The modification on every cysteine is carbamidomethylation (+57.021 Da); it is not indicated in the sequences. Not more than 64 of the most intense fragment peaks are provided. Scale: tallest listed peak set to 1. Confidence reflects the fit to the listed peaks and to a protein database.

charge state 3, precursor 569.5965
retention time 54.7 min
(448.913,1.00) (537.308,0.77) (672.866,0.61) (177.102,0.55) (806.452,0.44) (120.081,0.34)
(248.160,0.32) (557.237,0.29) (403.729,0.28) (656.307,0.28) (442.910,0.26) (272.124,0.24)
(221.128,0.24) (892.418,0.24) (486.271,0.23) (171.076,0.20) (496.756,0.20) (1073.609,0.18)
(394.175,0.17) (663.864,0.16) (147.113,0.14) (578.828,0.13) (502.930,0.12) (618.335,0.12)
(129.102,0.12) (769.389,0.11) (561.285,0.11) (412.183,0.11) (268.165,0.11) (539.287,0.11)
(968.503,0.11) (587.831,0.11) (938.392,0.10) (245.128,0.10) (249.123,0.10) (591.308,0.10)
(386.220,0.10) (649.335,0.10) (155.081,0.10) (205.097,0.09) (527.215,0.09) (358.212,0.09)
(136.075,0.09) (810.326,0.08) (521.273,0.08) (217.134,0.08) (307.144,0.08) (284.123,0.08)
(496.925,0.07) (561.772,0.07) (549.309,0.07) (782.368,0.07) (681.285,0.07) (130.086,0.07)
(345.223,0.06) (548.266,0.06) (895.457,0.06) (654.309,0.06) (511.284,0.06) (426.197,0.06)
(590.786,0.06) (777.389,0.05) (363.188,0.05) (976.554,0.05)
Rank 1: TFYDPGEQIVYSCK
Estimated probability: 99%
PTMs: only the fixed ones
Matched intensity: 24%
From protein: Beta-2-glycoprotein 1 (Apoh, A6HK92)
Position in protein: 39-52
Precursor neutral mass: 1705.768 Da
Residues the ladder does not order: T1-F2, P5-G6
Explained peaks:
(448.913,1.00)(unknown) (537.308,0.77)(unknown) (672.866,0.61)(unknown) (177.102,0.55)(unknown) (806.452,0.44)(unknown) (120.081,0.34)(immonium F)
(248.160,0.32)(unknown) (557.237,0.29)(y4) (403.729,0.28)(unknown) (656.307,0.28)(y5) (442.910,0.26)(unknown) (272.124,0.24)(unknown)
(221.128,0.24)(a2) (892.418,0.24)(unknown) (486.271,0.23)(unknown) (171.076,0.20)(unknown) (496.756,0.20)(unknown) (1073.609,0.18)(unknown)
(394.175,0.17)(y3) (663.864,0.16)(unknown) (147.113,0.14)(y1) (578.828,0.13)(unknown) (502.930,0.12)(unknown) (618.335,0.12)(unknown)
(129.102,0.12)(y1-H2O) (769.389,0.11)(y6) (561.285,0.11)(unknown) (412.183,0.11)(b3) (268.165,0.11)(unknown) (539.287,0.11)(unknown)
(968.503,0.11)(unknown) (587.831,0.11)(unknown) (938.392,0.10)(b8) (245.128,0.10)(unknown) (249.123,0.10)(b2) (591.308,0.10)(unknown)
(386.220,0.10)(unknown) (649.335,0.10)(unknown) (155.081,0.10)(unknown) (205.097,0.09)(unknown) (527.215,0.09)(b4) (358.212,0.09)(unknown)
(136.075,0.09)(immonium Y) (810.326,0.08)(b7) (521.273,0.08)(unknown) (217.134,0.08)(unknown) (307.144,0.08)(y2) (284.123,0.08)(int PGE)
(496.925,0.07)(unknown) (561.772,0.07)(unknown) (549.309,0.07)(unknown) (782.368,0.07)(unknown) (681.285,0.07)(b6) (130.086,0.07)(y1-NH3)
(345.223,0.06)(unknown) (548.266,0.06)(unknown) (895.457,0.06)(unknown) (654.309,0.06)(unknown) (511.284,0.06)(unknown) (426.197,0.06)(unknown)
(590.786,0.06)(y10^2+) (777.389,0.05)(unknown) (363.188,0.05)(unknown) (976.554,0.05)(unknown)

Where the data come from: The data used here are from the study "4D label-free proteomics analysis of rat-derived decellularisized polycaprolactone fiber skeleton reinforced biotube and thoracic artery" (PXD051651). Species sampled: Rattus norvegicus. Sample conditions: material: decellularized polycaprolactone fiber reinforced biotube. The enzyme used for digestion was trypsin. Peptides were fragmented with HCD and the spectra were recorded on Orbitrap Fusion.